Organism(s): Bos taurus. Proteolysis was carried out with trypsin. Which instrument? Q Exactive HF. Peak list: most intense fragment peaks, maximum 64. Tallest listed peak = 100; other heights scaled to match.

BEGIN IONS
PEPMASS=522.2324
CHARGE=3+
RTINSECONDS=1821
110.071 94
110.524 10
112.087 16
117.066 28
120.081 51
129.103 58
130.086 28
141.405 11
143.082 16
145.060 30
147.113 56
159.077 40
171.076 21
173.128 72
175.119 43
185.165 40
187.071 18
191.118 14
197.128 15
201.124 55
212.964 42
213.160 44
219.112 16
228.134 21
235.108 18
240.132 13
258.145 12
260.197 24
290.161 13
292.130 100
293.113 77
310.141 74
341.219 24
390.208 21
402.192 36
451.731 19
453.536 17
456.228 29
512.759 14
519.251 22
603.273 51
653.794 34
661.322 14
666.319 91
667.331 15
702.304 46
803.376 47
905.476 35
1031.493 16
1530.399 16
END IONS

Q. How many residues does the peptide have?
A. Length: 13 residues.

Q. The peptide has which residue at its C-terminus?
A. Arginine, i.e. R.

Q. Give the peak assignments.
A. 110.071 H immonium; 112.087 R-NH3 immonium; 117.066 a2; 120.081 F immonium; 145.060 b2; 175.119 y1; 390.208 y3; 402.192 y6(2+); 451.731 y7(2+); 519.251 y4; 603.273 y9(2+); 653.794 y10(2+); 666.319 y5; 702.304 y11-NH3(2+); 803.376 y6; 1031.493 y8

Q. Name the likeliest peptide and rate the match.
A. GSNTC[+71.0371]EVHFENTR
Est. probability: 99%

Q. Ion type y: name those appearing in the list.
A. y1, y3, y4, y5, y6, y7, y8, y9 and y10.

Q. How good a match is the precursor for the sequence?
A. m/z (calc) = 522.2318; error = +1.1 ppm.

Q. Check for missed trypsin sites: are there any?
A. No, none.